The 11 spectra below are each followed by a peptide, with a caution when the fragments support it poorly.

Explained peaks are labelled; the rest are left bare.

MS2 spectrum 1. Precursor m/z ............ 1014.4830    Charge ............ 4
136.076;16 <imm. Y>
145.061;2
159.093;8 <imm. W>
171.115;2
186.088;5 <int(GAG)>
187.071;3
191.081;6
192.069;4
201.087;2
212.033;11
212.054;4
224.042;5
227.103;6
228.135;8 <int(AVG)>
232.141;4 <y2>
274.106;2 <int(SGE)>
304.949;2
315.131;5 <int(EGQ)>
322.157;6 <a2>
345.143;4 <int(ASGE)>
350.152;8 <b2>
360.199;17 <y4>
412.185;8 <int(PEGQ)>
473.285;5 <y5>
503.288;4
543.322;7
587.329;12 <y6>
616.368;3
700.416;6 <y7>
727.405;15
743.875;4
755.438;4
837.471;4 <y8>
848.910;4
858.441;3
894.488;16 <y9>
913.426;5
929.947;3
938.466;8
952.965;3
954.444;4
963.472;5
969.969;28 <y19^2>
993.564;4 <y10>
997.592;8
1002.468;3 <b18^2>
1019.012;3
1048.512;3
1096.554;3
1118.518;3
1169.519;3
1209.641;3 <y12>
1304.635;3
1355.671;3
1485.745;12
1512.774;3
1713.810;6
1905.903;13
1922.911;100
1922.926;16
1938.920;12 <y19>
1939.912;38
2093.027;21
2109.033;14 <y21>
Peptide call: YWNQYPHQTLTASGEAVGLPEGQM[+15.9949]GNSEVGHLNIGAGR (confidence 80%) or YWNKYPHQTLTASGEAVGLPEGQM[+15.9949]GNSEVGHLNIGAGR (confidence 5%)
Different peptides fit this precursor.

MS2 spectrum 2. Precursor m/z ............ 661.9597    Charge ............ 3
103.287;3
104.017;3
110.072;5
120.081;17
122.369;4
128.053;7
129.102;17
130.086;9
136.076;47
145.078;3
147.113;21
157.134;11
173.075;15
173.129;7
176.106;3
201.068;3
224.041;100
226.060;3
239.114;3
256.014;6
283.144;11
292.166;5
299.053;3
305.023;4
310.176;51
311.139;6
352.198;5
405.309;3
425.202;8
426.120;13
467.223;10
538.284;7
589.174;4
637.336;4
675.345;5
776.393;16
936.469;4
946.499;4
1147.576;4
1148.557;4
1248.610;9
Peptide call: no reliable match

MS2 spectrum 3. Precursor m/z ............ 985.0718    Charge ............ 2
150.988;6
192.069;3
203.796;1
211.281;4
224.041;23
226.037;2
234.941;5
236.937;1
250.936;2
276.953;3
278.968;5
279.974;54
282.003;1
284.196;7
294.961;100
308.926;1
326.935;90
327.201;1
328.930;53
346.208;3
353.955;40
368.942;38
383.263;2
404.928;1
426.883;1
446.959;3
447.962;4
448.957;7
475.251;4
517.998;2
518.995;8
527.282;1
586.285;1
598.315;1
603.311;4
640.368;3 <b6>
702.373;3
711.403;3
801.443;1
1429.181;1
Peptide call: RAIELGSC[+71.0371]KIINIKPSR (confidence 40%) or other (confidence 60%)

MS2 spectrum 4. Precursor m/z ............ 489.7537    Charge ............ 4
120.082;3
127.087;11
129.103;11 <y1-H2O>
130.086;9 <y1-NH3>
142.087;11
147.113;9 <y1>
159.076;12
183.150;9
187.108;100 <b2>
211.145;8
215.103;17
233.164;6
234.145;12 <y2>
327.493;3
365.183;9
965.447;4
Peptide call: VSRDTREHELEALWSK (confidence 60%) or other (confidence 40%)

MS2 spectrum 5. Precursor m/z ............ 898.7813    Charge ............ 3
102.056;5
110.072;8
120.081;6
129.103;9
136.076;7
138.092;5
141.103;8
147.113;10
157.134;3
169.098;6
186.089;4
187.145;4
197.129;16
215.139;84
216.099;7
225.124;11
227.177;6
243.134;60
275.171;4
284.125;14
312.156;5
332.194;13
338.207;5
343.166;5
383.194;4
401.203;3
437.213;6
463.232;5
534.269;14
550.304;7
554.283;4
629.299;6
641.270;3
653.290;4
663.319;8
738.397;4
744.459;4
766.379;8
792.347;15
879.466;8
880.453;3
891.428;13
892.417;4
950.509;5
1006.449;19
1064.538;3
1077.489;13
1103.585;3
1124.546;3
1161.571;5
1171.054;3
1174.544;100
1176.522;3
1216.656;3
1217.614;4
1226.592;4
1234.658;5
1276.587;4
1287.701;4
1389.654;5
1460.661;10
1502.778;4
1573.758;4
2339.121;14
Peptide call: unknown

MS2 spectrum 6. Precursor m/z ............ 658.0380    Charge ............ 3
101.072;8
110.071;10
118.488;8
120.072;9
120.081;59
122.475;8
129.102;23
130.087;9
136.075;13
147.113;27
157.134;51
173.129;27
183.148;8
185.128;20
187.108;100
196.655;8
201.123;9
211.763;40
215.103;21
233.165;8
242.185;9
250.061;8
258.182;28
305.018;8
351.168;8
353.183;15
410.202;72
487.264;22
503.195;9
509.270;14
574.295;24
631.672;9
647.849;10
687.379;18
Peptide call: no peptide assigned

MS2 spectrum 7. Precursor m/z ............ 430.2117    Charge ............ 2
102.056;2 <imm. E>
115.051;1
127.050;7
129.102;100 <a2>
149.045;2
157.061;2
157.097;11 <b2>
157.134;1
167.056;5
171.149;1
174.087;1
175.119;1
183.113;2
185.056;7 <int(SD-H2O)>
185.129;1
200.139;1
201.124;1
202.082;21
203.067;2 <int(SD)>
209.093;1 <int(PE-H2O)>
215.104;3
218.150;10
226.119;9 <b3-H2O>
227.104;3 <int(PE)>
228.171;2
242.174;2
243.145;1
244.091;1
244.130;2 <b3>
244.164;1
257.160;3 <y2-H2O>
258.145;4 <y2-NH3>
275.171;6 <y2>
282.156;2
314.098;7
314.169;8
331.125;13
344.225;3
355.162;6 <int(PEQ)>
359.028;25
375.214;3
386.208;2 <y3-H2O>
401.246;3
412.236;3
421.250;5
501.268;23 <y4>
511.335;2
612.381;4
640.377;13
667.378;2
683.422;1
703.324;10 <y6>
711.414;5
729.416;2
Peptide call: GVSDPEQK (confidence 40%) or other (confidence 60%)

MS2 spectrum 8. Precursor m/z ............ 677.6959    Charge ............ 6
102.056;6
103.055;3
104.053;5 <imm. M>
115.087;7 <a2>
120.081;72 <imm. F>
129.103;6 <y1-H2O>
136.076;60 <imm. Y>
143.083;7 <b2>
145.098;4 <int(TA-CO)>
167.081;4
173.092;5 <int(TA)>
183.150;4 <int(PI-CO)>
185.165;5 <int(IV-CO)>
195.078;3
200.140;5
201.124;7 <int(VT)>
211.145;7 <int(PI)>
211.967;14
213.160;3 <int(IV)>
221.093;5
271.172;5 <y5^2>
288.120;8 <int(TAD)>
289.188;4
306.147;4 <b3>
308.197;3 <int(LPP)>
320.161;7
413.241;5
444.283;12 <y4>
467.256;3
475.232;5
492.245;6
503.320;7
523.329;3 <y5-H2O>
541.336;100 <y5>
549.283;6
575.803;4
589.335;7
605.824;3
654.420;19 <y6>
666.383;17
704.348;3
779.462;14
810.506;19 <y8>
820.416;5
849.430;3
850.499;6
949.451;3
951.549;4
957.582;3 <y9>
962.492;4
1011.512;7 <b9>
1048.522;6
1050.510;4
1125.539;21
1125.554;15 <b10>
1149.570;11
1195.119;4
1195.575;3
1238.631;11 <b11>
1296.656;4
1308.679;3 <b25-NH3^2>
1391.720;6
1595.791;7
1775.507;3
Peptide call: AAYPIHMINNIVTPSMAGHPSAIVFLTADAFGVLPPISK (confidence 90%)
Elemental formula: C188H294N46O50S2 | Matched intensity: 64%

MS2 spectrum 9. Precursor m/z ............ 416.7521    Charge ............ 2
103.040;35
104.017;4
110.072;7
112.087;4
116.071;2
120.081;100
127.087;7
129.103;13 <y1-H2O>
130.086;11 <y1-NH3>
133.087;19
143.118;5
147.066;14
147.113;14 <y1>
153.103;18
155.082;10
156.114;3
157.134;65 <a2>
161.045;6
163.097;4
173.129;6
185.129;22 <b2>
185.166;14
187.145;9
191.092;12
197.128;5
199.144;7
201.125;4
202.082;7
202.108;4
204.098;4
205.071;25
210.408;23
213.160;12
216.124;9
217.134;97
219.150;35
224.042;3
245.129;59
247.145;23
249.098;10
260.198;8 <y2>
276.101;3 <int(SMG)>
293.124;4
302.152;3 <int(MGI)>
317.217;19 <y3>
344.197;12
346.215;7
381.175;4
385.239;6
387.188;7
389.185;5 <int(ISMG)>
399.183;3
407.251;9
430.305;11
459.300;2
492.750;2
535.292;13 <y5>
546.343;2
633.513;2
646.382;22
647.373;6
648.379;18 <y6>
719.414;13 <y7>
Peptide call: LAISMGIK (confidence 98%)
Elemental formula: C37H69N9O10S | Matched intensity: 23%

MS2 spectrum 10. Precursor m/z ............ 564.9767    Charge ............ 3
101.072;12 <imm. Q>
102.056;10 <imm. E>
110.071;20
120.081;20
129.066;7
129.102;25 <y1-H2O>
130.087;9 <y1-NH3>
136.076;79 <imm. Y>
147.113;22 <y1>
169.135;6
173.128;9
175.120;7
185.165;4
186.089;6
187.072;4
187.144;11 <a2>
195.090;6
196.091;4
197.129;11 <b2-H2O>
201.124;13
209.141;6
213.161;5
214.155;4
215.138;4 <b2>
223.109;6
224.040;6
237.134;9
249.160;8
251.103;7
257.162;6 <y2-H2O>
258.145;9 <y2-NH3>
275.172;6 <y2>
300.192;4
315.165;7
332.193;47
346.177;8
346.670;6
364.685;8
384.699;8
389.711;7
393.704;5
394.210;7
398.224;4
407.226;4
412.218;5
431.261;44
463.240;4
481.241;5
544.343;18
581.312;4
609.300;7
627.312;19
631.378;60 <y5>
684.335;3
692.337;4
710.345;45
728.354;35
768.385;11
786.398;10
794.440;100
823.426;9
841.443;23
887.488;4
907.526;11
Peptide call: TLEEAYLELIRSQK (confidence 45%) or other (confidence 55%)

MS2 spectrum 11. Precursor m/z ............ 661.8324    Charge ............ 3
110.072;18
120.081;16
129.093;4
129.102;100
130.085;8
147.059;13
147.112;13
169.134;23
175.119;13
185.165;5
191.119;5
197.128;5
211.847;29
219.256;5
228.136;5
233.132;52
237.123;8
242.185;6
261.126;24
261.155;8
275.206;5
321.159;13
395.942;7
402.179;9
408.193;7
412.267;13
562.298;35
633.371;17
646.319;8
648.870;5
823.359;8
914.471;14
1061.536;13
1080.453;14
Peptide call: no confident match

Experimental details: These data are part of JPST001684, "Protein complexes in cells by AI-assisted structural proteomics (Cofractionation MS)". Source organism: Bacillus subtilis subsp. subtilis str. 168. The digesting enzyme was trypsin. The mass spectrometer used for acquisition was Q Exactive.